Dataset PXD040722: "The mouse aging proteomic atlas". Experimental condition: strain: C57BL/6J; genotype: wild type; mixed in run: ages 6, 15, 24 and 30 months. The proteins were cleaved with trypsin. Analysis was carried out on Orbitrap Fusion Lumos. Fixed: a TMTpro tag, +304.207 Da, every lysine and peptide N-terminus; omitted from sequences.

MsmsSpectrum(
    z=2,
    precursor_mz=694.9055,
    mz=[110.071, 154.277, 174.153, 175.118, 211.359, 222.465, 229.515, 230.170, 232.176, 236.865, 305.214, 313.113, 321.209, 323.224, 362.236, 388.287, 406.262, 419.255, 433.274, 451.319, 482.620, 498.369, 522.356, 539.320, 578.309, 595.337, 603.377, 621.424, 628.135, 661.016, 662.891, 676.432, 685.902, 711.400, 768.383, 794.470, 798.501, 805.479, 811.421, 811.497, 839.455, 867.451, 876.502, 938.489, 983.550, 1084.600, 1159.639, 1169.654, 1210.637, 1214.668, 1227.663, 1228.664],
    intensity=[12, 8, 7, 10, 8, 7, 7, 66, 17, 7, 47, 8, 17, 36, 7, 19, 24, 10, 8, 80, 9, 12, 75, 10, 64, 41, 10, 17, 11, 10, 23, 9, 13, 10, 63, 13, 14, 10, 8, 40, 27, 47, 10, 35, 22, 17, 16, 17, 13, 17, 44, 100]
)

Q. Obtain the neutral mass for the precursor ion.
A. Neutral mass: 1387.796 Da; formula: (m/z − 1.00728) × 2.

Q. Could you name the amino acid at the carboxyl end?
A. Lysine, symbol K.

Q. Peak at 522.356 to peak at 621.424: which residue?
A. They sit 99.068 apart, and that matches valine (V) (residue mass 99.068).

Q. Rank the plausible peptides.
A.
1. TGDW[Trp->Kynurenin]VAK | good, 90%

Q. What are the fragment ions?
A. 305.214 cleaved tag, 406.262 b_1, 451.319 y_1, 522.356 y_2, 578.309 b_3, 621.424 y_3, 685.902 precursor-18^2, 768.383 b_4, 794.470 y_4-17, 811.497 y_4, 839.455 a_5, 867.451 b_5, 938.489 b_6, 983.550 y_6

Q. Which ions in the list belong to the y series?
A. y1, y2, y3, y4 and y6.

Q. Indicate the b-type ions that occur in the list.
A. b1, b3, b4, b5 and b6.

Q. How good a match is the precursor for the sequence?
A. The m/z calculates to 694.9051, so the error is +0.6 ppm.